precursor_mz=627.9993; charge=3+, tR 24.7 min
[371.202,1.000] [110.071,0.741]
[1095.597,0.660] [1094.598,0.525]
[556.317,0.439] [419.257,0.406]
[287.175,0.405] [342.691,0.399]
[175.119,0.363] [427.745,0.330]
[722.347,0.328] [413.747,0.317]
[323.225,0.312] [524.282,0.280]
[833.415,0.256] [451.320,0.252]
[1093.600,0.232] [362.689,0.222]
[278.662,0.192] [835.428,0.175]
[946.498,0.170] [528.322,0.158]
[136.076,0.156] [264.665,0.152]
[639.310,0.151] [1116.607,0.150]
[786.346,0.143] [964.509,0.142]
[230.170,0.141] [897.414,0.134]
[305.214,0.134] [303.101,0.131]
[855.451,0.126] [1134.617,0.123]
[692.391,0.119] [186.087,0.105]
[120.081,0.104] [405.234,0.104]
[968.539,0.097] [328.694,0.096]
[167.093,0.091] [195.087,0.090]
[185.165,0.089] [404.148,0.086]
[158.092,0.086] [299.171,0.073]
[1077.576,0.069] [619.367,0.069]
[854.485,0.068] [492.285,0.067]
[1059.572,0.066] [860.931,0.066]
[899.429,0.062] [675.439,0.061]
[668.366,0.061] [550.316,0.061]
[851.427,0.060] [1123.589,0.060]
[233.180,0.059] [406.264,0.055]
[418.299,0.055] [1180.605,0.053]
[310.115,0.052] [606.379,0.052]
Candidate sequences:
  [TMTpro]-NHQGLLLM[Dioxidation]DTTFR (confidence 90%)
Modifications: a TMTpro tag on the N-terminus and dioxidation on M8
Error: +1.1 ppm
Precursor neutral mass: 1880.976 Da
Residues whose order the peaks leave open: L6-M8, T10-F12
Peak annotations:
[371.202,1.000][b4^2] [110.071,0.741][imm H]
[1095.597,0.660][n/a] [1094.598,0.525][n/a]
[556.317,0.439][b2] [419.257,0.406][b1]
[287.175,0.405][n/a] [342.691,0.399][b3^2]
[175.119,0.363][y1] [427.745,0.330][b5^2]
[722.347,0.328][n/a] [413.747,0.317][n/a]
[323.225,0.312][n/a] [524.282,0.280][y4]
[833.415,0.256][n/a] [451.320,0.252][n/a]
[1093.600,0.232][n/a] [362.689,0.222][b4-NH3^2]
[278.662,0.192][b2^2] [835.428,0.175][n/a]
[946.498,0.170][n/a] [528.322,0.158][a2]
[136.076,0.156][n/a] [264.665,0.152][n/a]
[639.310,0.151][y5] [1116.607,0.150][n/a]
[786.346,0.143][n/a] [964.509,0.142][n/a]
[230.170,0.141][n/a] [897.414,0.134][y7-H2O]
[305.214,0.134][cleaved tag] [303.101,0.131][n/a]
[855.451,0.126][n/a] [1134.617,0.123][n/a]
[692.391,0.119][n/a] [186.087,0.105][int(QG)]
[120.081,0.104][imm F] [405.234,0.104][n/a]
[968.539,0.097][n/a] [328.694,0.096][n/a]
[167.093,0.091][n/a] [195.087,0.090][n/a]
[185.165,0.089][n/a] [404.148,0.086][n/a]
[158.092,0.086][y1-NH3] [299.171,0.073][int(QGL)]
[1077.576,0.069][n/a] [619.367,0.069][n/a]
[854.485,0.068][b5] [492.285,0.067][n/a]
[1059.572,0.066][n/a] [860.931,0.066][n/a]
[899.429,0.062][n/a] [675.439,0.061][n/a]
[668.366,0.061][n/a] [550.316,0.061][n/a]
[851.427,0.060][n/a] [1123.589,0.060][y9-H2O]
[233.180,0.059][n/a] [406.264,0.055][n/a]
[418.299,0.055][n/a] [1180.605,0.053][y10-H2O]
[310.115,0.052][n/a] [606.379,0.052][n/a]

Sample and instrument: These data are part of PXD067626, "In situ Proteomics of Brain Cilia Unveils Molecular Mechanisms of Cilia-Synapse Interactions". Organism(s): Mus musculus. Conditions of this sample: extract: streptavidin-enriched biotinylated proteins; fraction: fraction 6. Protease for the digest: trypsin. Precursor fragmentation: HCD.